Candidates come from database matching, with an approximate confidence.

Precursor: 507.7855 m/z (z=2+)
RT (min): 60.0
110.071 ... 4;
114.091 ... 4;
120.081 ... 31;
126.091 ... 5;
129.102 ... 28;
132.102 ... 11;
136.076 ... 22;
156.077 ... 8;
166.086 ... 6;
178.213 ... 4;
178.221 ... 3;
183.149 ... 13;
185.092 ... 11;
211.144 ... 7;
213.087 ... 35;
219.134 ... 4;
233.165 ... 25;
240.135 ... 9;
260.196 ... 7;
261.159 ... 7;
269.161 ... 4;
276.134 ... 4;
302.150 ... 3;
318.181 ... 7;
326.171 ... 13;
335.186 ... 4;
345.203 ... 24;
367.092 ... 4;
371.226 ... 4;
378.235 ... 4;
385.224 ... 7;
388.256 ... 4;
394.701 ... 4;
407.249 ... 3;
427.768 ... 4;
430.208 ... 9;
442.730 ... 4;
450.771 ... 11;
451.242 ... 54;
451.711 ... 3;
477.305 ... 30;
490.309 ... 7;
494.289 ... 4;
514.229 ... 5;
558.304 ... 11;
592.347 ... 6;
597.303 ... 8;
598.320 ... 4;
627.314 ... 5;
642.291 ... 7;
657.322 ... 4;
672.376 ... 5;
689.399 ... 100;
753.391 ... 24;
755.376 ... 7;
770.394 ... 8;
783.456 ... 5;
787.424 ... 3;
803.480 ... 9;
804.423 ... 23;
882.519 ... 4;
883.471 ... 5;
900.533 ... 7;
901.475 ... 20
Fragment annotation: y(1) +I = 132.102, y(2) +K = 260.196, y(3) +Q = 388.256, y(5) +GF = 592.347, y(6) +P = 689.399, y(6)^2+ = 345.203, y(7) +D = 804.423, y(8) +P = 901.475, y(8)^2+ = 451.242, b(2) +LP = 211.144, b(3) +D = 326.171, b(6) +PGF = 627.314, b(7) +Q = 755.376, b(8) +K = 883.471, y(1)-H2O = 114.091, y(3)-NH3 = 371.226, y(6)-NH3 = 672.376, y(8)-NH3^2+ = 442.730, a(2) = 183.149, int. PD-CO = 185.092, int. PD = 213.087, int. FQ = 276.134, int. PGF = 302.150, int. PGFQ = 430.208, int. PDPGF = 514.229, int. PGFQK = 558.304, int. PDPGFQ = 642.291, F immonium = 120.081
Peptide candidates: {"LPDPGFQKI": 0.99}
Molecular formula: C48H75N11O13; Mass error: +1.8 ppm; Backbone bonds with an ion: 7 of 8; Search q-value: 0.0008; Source protein: Protein mono-ADP-ribosyltransferase PARP12 (PARP12, Q9H0J9); Location: 493-501; Organism: Homo sapiens; Precursor neutral mass: 1013.556 Da

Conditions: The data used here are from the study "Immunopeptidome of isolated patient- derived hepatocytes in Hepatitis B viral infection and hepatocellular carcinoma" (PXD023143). The biological material was derived from Homo sapiens. Sample conditions: extract: HLA-I bound peptides (immunoprecipitation). No enzymatic digestion preceded the measurement of these peptides. Peptides were fragmented with HCD and the spectra were recorded on Orbitrap Fusion Lumos.